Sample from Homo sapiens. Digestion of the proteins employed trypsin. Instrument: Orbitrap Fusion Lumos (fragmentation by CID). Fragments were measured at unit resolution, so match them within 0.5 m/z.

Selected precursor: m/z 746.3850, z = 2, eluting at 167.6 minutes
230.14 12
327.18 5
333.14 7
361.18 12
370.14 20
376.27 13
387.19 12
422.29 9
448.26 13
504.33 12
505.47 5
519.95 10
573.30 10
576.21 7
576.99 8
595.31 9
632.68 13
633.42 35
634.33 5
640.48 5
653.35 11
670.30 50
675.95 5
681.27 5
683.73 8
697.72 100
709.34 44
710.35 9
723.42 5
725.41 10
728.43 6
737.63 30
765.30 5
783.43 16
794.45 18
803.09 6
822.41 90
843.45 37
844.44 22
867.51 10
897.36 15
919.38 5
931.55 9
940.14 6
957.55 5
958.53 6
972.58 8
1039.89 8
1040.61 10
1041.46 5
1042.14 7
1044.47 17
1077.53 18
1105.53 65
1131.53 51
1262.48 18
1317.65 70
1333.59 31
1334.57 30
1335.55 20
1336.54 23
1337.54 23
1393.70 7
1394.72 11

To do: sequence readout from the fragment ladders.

The neutral mass is 1490.755 Da for the 2+ precursor at m/z 746.3850.

y-ion series, C-terminus onward, starting at 19.018 (water plus a proton):
y(n) 387.19: +368.17 = residues not identified by this step
y(n) 573.30: +186.11 = W
y(n) 670.30: +97.00 = P
y(n) 783.43: +113.13 = L/I
y(n) 897.36: +113.93 = N
y(n) 1044.47: +147.11 = F
y(n) 1131.53: +87.06 = S
Interval from the last y ion to the full peptide (MH+): 360.23 = M with the terminal +229.16

b-ion series, N-terminus onward, starting at 1.007 (a proton):
b1 361.18: +360.17 = M with the terminal +229.16
b2 448.26: +87.08 = S
b3 595.31: +147.05 = F
b4 709.34: +114.03 = N
b5 822.41: +113.07 = L/I
b6 919.38: +96.97 = P
b7 1105.53: +186.15 = W
b9 1317.65: +212.12 = perhaps D + P, or L/I + V (order unknown)
Last b ion to whole peptide (MH+, less water): 156.10 = R

These steps get as far as [TMT6plex]-MSFNLPW{212.12}R, leaving the gaps open. Mass does not tell L from I, so L stands for either.

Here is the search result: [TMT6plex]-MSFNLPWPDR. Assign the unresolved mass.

PD weighs 212.080, for the gap of 212.12.
The peptide's calculated mass is 1490.754 Da.

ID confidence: 0.99
Peaks accounted for: a1 at 333.14 | b1 at 361.18 | y3-NH3 at 370.14 | y3 at 387.19 | b2 at 448.26 | y4 at 573.30 | b3 at 595.31 | y5-NH3 at 653.35 | y5 at 670.30 | a4 at 681.27 | b4 at 709.34 | b4+i at 710.35 | precursor-H2O^2 at 737.63 | y6-H2O at 765.30 | y6 at 783.43 | a5 at 794.45 | b5 at 822.41 | y7 at 897.36 | b6 at 919.38 | y8 at 1044.47 | a7 at 1077.53 | b7 at 1105.53 | y9 at 1131.53 | b9 at 1317.65